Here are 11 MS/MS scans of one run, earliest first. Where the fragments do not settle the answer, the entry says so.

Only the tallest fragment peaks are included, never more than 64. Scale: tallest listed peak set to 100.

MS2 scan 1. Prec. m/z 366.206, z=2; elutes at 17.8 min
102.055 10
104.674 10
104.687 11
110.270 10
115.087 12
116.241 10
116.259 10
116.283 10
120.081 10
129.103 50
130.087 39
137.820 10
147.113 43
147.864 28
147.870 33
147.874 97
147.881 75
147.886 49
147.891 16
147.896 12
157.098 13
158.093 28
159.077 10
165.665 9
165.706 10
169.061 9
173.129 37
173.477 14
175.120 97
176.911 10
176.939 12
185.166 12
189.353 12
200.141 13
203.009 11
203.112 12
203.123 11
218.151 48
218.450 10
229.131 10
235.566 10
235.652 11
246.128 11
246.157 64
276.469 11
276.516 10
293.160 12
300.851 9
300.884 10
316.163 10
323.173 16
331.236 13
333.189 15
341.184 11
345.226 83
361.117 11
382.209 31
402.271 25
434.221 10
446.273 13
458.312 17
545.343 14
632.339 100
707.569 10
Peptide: EGSLVAR
Confidence: fair
Not ruled out: n/a
What each peak is:
y1: 175.12
y3: 345.23
y2: 246.16
y1-17: 158.09
y4: 458.31
y5: 545.34
y2-17: 229.13
a1: 102.06
a2: 159.08
b2-18: 169.06

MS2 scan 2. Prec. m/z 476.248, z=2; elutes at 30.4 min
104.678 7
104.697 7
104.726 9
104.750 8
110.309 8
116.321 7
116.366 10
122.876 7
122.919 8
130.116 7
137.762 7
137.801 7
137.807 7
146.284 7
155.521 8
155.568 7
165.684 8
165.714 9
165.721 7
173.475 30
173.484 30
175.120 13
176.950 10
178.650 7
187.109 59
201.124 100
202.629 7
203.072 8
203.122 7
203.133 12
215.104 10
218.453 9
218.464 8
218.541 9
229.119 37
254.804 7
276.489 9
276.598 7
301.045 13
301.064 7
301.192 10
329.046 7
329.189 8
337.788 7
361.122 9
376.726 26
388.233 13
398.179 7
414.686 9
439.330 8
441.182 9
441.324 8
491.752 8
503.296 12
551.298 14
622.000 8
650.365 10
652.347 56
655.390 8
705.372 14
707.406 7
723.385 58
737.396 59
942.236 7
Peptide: DLATYAAAR
Confidence: good
Not ruled out: n/a
Formula: C41H66N12O14; Bond coverage: 5 of 8; Protein's organism: Nitratidesulfovibrio vulgaris
What each peak is:
a2: 201.12
y7: 723.39
y6: 652.35
b2: 229.12
y7-18: 705.37
y5: 551.30
y1: 175.12
y4: 388.23

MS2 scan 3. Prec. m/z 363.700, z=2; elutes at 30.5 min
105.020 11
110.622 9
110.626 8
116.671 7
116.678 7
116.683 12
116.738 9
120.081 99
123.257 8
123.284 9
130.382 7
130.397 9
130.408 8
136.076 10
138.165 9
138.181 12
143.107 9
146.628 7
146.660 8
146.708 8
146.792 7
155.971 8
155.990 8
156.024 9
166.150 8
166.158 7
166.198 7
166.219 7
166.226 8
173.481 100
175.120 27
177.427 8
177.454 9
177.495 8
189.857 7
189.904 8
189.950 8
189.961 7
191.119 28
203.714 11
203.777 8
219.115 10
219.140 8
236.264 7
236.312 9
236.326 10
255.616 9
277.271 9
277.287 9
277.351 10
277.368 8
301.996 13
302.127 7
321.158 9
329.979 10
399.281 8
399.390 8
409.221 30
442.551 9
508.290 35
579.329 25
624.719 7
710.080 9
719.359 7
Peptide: not identified

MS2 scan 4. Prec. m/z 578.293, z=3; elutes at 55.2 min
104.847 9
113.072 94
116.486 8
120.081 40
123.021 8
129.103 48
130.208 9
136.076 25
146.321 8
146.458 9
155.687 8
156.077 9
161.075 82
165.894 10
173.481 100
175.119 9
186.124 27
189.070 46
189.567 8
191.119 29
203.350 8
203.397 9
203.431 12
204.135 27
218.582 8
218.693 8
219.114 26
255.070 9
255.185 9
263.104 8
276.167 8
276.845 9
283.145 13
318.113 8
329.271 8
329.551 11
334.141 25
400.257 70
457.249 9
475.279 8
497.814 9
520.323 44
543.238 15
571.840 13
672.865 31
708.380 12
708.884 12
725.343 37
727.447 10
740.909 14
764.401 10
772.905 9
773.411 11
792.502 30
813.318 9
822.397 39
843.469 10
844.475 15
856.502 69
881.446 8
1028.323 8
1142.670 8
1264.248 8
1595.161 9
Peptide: GMEASDTGKPIM(+15.99)VPVGK
Confidence: good
Not ruled out: n/a
Formula: C73H125N19O25S2; Bond coverage: 7 of 16; Protein's organism: Nitratidesulfovibrio vulgaris
What each peak is:
a2: 161.08
y4: 400.26
y8: 856.50
y1-18: 129.10
b2: 189.07
y13^2: 672.87
y8-64: 792.50
y2: 204.14
y2-18: 186.12
y15-64^2: 740.91
y11^2: 571.84
y14^2+i: 708.88
y14^2: 708.38
y15^2+i: 773.41
y15^2: 772.91
int(PIM(+15.99)V): 457.25
y11: 1142.67
b3: 318.11

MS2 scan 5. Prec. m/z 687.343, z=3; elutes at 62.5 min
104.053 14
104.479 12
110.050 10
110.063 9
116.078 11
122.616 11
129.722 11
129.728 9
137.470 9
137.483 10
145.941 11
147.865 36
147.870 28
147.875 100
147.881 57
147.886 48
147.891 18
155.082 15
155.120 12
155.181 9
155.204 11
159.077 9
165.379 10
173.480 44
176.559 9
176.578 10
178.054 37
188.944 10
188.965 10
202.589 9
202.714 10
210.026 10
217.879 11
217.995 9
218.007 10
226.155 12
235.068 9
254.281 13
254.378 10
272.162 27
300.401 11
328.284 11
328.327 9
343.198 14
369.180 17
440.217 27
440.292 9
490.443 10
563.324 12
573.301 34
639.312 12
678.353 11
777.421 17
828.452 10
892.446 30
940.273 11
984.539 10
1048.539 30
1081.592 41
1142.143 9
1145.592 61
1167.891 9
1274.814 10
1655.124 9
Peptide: SALANAQQMPGVDVDAM(+15.99)VVK
Confidence: good
Not ruled out: n/a
Formula: C86H146N24O30S2; Bond coverage: 9 of 19; Protein's organism: Nitratidesulfovibrio vulgaris
What each peak is:
y11: 1145.59
y11-64: 1081.59
y11^2: 573.30
y10: 1048.54
y8: 892.45
b5-17: 440.22
b3: 272.16
int(PGVD): 369.18
y7: 777.42
immonium M: 104.05
b4: 343.20
y5: 563.32
b7-17: 639.31
y6: 678.35
y10-64: 984.54
y8-64: 828.45
b2: 159.08

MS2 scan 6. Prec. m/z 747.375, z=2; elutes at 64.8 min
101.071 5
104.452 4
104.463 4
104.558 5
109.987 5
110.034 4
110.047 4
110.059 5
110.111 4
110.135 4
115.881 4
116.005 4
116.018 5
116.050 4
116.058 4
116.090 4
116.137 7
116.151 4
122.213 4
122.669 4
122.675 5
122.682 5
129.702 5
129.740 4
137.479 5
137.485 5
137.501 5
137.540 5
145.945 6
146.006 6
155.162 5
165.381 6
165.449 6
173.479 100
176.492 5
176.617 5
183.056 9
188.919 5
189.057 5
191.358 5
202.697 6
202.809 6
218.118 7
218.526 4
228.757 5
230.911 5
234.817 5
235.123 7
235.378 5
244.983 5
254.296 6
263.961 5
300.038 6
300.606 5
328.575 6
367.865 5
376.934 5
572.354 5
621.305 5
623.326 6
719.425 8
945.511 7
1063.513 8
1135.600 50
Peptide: ETQPGDFFIVQGR
Confidence: speculative
Not ruled out: n/a
What each peak is:
y10: 1135.60
y6: 719.43
y11-18^2: 623.33
y5: 572.35
immonium Q: 101.07

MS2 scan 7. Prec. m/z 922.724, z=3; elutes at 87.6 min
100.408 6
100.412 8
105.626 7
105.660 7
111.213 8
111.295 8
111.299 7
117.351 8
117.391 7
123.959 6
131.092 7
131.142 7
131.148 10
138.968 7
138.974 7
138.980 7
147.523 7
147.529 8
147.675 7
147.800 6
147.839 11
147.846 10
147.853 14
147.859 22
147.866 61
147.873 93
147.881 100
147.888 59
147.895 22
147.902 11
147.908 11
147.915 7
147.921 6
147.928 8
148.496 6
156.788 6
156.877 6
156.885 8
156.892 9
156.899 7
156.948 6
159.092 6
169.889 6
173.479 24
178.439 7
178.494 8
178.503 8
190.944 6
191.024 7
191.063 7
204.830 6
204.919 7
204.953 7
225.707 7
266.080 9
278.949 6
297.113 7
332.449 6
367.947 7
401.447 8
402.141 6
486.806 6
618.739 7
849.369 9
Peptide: unknown

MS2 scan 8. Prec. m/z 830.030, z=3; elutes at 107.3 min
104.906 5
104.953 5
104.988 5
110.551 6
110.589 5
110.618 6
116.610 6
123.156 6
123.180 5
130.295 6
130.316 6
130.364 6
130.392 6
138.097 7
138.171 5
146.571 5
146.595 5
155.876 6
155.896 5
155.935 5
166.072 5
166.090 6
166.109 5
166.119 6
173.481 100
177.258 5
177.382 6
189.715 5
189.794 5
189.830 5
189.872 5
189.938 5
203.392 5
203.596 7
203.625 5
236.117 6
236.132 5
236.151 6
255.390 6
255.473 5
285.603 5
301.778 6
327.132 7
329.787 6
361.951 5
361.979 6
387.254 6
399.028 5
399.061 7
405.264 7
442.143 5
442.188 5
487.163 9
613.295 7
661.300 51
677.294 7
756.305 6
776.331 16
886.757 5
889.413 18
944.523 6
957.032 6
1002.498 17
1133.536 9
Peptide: TAC(+57.02)M(+15.99)YIC(+57.02)PNDLMILDPEEMR
Confidence: good
Not ruled out: n/a
Formula: C103H166N26O35S5; Bond coverage: 6 of 19; Protein's organism: Nitratidesulfovibrio vulgaris
What each peak is:
y5: 661.30
y7: 889.41
y8: 1002.50
y6: 776.33
y9: 1133.54
int(C(+57.02)PND): 487.16
int(PND): 327.13
b6: 756.31

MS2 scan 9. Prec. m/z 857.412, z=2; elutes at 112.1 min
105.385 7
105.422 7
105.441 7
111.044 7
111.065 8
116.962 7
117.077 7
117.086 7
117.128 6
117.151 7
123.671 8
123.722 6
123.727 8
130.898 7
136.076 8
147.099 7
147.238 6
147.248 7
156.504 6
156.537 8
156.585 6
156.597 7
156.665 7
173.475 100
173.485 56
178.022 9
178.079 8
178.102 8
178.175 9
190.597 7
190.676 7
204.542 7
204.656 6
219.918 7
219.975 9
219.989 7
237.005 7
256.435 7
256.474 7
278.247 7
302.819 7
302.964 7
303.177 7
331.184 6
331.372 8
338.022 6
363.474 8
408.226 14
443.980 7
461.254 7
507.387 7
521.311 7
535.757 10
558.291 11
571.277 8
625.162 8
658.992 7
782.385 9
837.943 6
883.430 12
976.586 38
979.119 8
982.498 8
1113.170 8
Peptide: SC(+57.02)DDM(+15.99)IGALTLLFNK
Confidence: good
Not ruled out: n/a
Formula: C73H120N18O25S2; Bond coverage: 4 of 14; Protein's organism: Nitratidesulfovibrio vulgaris
What each peak is:
y9: 976.59
y3: 408.23
b5: 625.16
y4: 521.31

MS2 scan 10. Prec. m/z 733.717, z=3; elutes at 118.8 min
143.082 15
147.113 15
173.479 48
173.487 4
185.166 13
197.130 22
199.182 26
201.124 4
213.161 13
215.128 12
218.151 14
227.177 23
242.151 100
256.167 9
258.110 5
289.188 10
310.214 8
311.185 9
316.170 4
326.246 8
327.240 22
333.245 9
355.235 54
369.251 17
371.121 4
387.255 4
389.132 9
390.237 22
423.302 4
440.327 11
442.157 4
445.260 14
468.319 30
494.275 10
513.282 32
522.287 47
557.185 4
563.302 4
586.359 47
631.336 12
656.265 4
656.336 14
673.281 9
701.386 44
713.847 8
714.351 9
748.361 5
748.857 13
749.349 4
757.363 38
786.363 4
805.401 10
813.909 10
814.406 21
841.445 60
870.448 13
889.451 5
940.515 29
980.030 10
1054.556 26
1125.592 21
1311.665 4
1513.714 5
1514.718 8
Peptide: not identified

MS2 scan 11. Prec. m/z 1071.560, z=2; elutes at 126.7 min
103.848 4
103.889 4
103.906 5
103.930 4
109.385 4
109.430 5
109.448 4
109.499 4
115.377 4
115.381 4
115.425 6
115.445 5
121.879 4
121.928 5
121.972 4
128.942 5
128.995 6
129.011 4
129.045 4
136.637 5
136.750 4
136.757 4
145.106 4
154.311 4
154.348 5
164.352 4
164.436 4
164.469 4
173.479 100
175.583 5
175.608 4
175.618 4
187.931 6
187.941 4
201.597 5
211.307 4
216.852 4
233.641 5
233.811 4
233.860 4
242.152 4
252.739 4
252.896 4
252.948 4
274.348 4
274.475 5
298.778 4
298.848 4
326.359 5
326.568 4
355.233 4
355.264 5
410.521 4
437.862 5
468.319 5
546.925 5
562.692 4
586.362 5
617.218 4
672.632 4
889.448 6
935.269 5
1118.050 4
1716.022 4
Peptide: AAVILISDGEANVGMDPVTAAK
Confidence: tentative
Not ruled out: n/a
What each peak is:
y9: 889.45
b5: 468.32
y6: 586.36
b4: 355.23
b3: 242.15

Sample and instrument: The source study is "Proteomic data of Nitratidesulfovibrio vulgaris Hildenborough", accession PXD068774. Species: Nitratidesulfovibrio vulgaris str. Hildenborough. The study examines how the sulfonamide antibiotic sulfamethoxazole (SMX) affects the physiology and proteome of the sulfate-reducing bacterium Nitratidesulfovibrio vulgaris Hildenborough, which transforms SMX anaerobically. Triplicate cultures grown on hydrogen plus acetate with sulfate, with or without 100 µM SMX, and SMX cultures grown with lactate and sulfate were harvested in stationary phase for label-free shotgun proteomics. Cell pellets freeze-thaw lysed, deoxycholate, DTT/IAA, in-solution trypsin digestion, BSA spike, C18 ziptip desalting; nanoLC C18 120-min gradient, Orbitrap Fusion positive mode, CID MS2 in ion trap, label-free. The sample: strain: Hildenborough DSM 644; material: whole cell pellet; treatment: no sulfamethoxazole; dose: 0 µM; medium: hydrogen, acetate, sulfate; time: day 31, late stationary phase; extract: tryptic digest of crude extract. Proteolysis: trypsin. The instrument was Orbitrap Fusion, and the fragmentation method was HCD.